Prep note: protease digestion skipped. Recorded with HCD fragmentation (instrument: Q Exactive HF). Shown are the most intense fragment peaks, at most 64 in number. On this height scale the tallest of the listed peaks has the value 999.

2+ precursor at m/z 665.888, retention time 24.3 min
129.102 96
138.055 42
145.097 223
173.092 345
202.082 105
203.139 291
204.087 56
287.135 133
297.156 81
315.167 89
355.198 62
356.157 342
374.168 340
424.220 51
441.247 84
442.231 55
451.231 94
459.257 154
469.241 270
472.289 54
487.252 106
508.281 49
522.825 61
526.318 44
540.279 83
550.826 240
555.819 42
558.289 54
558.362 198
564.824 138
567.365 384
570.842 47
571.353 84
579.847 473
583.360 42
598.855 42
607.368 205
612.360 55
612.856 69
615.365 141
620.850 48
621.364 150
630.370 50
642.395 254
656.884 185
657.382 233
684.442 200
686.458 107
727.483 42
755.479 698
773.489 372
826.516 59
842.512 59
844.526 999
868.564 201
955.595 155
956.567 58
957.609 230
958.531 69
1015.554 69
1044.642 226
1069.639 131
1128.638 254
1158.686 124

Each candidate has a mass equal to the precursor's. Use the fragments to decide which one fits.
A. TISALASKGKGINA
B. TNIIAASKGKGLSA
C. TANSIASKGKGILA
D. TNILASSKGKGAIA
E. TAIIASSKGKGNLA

The answer is C.

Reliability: very strong
Fragment annotation: a2 = 145.097, b2 = 173.092, internal-NS = 202.082, y2 = 203.139, b3 = 287.135, internal-NSI-H2O = 297.156, internal-NSI = 315.167, b4-H2O = 356.157, b4 = 374.168, a5 = 459.257, b5-H2O = 469.241, b5 = 487.252, b11^2 = 508.281, y11^2 = 522.825, b6-H2O = 540.279, b12-H2O^2 = 555.819, b6 = 558.289, y6 = 558.362, b12^2 = 564.824, y12-H2O^2 = 570.842, y12^2 = 579.847, b13-H2O^2 = 612.360, b13-NH3^2 = 612.856, y13^2 = 615.365, b13^2 = 621.364, p-H2O^2 = 656.884, p-NH3^2 = 657.382, y7 = 686.458, y8-H2O = 755.479, y8 = 773.489, y9-H2O = 826.516, y9 = 844.526, y10 = 957.609, b10 = 958.531, b11 = 1015.554, y11 = 1044.642, b12 = 1128.638, y12 = 1158.686